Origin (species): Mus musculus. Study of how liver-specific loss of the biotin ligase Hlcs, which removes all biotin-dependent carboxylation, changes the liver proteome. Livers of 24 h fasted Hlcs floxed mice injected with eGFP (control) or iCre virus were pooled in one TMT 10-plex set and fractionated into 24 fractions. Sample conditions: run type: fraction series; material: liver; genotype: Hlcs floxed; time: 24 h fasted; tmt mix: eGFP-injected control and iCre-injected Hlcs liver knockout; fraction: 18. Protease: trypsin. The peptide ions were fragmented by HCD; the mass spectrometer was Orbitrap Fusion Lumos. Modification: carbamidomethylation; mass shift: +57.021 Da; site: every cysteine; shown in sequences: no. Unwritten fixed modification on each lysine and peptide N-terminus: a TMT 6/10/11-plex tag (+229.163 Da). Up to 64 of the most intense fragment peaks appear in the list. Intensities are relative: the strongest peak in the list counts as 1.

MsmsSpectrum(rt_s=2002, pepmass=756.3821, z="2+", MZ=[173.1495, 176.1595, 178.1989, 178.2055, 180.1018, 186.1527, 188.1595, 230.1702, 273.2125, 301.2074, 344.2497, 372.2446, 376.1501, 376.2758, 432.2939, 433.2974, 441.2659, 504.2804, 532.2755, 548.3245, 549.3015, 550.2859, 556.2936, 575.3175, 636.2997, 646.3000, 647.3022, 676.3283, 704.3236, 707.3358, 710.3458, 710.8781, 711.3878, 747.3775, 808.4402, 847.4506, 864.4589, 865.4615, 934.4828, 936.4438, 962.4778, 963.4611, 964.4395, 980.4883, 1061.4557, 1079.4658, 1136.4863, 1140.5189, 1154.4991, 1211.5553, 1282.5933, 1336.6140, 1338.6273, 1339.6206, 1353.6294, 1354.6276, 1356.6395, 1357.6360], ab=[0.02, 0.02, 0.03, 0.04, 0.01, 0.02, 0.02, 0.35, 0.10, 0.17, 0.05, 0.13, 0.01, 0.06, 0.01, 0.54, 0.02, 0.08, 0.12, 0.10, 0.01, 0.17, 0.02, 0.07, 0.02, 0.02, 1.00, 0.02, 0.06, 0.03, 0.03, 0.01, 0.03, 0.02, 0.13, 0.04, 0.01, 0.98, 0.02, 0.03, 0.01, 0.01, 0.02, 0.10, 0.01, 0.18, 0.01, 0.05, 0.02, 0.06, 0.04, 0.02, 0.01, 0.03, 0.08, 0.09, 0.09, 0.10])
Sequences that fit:
- AACN(+0.98)GPYDGK, 99%
Modified residues: deamidation on N4; Monoisotopic mass: 1510.7492 Da; Cleavages seen: 9 of 9; Protein match: Glyoxalase domain-containing protein 4 (Glod4, Q9CPV4); Organism: Mus musculus
Fragment assignments: 376.2758 y_1, 433.2974 y_2, 548.3245 y_3, 711.3878 y_4, 808.4402 y_5, 865.4615 y_6, 980.4883 y_7, 1140.5189 y_8, 1211.5553 y_9, 301.2074 b_1, 372.2446 b_2, 532.2755 b_3, 647.3022 b_4, 704.3236 b_5, 964.4395 b_7, 1079.4658 b_8, 1136.4863 b_9, 847.4506 y_6-H2O, 962.4778 y_7-H2O, 963.4611 y_7-NH3, 1061.4557 b_8-H2O, 273.2125 a_1, 344.2497 a_2, 504.2804 a_3, 676.3283 a_5, 936.4438 a_7, 747.3775 p-H2O++, 376.1501 PYD internal, 230.1702 intact tag